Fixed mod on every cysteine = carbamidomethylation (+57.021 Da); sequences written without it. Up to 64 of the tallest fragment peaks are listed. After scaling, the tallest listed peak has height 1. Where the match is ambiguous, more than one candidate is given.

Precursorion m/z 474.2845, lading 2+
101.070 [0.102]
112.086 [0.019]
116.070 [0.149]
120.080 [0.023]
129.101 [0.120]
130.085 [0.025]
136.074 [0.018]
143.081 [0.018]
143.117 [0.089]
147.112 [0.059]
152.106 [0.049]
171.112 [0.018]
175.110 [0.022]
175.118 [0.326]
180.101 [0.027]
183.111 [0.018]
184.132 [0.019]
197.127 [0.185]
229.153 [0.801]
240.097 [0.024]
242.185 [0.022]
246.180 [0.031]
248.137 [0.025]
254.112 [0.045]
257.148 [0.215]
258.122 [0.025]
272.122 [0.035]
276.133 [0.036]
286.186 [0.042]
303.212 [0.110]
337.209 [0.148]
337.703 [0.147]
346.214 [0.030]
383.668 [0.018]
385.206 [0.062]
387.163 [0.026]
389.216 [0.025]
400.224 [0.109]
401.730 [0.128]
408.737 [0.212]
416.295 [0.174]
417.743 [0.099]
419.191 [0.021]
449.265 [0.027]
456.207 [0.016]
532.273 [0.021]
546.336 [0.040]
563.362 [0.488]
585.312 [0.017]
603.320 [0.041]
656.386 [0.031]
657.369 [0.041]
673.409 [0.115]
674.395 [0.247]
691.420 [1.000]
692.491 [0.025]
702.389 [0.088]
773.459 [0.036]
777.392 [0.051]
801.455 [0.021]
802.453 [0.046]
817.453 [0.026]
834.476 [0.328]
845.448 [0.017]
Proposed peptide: LE[Methyl]QFLKR
Confidence in the match: good
Modified residues: methylation on E2
Elemental formula: C44H74N12O11
Calculated mass: 946.5600 Da
Protein match: Threonine--tRNA ligase (thrS, A5FP01)
Taxon: Flavobacterium johnsoniae
Order taken from the database: none
Fragment assignments: 101.07 -> imm(Q) | 112.09 -> imm(R-NH3) | 120.08 -> imm(F) | 175.12 -> y1 | 229.15 -> a2 | 242.19 -> int. LK | 248.14 -> int. QF-CO | 254.11 -> int. E[Methyl]Q-H2O | 257.15 -> b2 | 272.12 -> int. E[Methyl]Q | 276.13 -> int. QF | 286.19 -> y2-NH3 | 303.21 -> y2 | 337.70 -> y5-NH3++ | 346.21 -> y5++ | 385.21 -> b3 | 389.22 -> int. QFL | 408.74 -> y6-H2O++ | 416.30 -> y3 | 417.74 -> y6++ | 419.19 -> int. E[Methyl]QF | 532.27 -> b4 | 546.34 -> y4-NH3 | 563.36 -> y4 | 674.40 -> y5-NH3 | 691.42 -> y5 | 817.45 -> y6-NH3 | 834.48 -> y6

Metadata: Organism(s): Flavobacterium johnsoniae UW101. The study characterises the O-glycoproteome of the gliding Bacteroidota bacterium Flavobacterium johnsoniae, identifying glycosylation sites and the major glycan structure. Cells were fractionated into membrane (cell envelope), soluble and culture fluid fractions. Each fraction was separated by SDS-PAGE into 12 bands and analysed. Experimental condition: strain: UW101; material: soluble fraction; extract: SDS-PAGE gel bands, trypsin digest. The peptides come from proteins digested with trypsin. MS/MS acquired on Orbitrap Fusion Lumos.